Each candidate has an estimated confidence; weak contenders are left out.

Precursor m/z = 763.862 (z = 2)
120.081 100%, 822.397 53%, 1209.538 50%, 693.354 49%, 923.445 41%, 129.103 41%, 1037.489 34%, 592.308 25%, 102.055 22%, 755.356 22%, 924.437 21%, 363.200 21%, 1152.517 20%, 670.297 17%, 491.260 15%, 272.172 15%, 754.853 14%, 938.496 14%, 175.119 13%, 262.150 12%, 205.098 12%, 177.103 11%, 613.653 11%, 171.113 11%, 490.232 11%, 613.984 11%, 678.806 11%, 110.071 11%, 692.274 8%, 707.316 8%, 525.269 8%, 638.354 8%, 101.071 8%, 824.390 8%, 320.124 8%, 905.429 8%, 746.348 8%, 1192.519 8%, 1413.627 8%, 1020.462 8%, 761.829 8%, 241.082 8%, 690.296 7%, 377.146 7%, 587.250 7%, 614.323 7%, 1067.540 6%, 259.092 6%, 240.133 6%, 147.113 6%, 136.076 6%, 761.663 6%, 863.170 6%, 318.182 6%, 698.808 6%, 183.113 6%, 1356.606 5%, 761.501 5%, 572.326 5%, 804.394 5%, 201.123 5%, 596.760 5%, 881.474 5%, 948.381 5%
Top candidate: LGFGDNTETTQTSR (confidence 99%)
Modified residues: none
Molecular formula: C62H99N19O26
Calculated monoisotopic mass: 1525.7009 Da
Cleavages seen: 13 of 13
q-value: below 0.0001
Precursor neutral mass: 1525.709 Da
Order not shown by the fragments: none
Explained peaks: 120.081: F immonium, 822.397: y7, 1209.538: y11, 693.354: y6, 923.445: y8, 1037.489: y9, 592.308: y5, 102.055: E immonium, 755.356: prec-H2O^2+ isotope, 363.200: y3, 1152.517: y10, 670.297: y12-NH3^2+, 491.260: y4, 754.853: prec-H2O^2+, 175.119: y1, 262.150: y2, 205.098: internal GF, 177.103: internal GF-CO, 171.113: b2, 490.232: b5, 678.806: y12^2+, 707.316: y13^2+, 101.071: Q immonium, 320.124: internal FGD, 905.429: y8-H2O, 1192.519: y11-NH3, 1413.627: y13, 1020.462: y9-NH3, 377.146: internal GFGD, 587.250: b6-NH3, 318.182: b3, 698.808: y13-NH3^2+, 1356.606: y12, 804.394: y7-H2O, 596.760: y11-NH3^2+
Probably co-isolated: QGQHQQEEEEEGGSVLSGFSK, charge 3, m/z 764.01; its peaks: 147.113: y1, 525.269: y5, 638.354: y6, 881.474: y9, 938.496: y10, 1067.540: y11

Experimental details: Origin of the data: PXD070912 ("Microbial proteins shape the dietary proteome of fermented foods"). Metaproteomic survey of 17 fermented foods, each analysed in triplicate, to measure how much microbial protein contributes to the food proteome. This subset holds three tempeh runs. The sample: material: tempeh; extract: SDS lysate, S-Trap tryptic peptides. Digestion: trypsin. The peptide ions were fragmented by HCD; the mass spectrometer was Orbitrap Exploris 480.